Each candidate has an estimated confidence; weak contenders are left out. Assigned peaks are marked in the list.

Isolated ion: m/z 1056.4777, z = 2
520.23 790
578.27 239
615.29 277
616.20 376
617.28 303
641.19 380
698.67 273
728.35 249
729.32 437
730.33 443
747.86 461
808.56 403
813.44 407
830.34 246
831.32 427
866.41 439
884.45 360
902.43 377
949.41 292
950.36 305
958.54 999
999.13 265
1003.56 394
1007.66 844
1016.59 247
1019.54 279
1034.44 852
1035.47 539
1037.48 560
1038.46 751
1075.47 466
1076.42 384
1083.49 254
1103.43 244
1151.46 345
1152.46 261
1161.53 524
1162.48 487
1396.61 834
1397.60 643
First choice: unassigned

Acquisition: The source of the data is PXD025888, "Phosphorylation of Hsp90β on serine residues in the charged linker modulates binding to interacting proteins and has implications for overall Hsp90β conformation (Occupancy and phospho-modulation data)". Species: Homo sapiens. Instrument | Orbitrap Fusion. Fragments were measured at unit resolution, so match them within 0.5 m/z.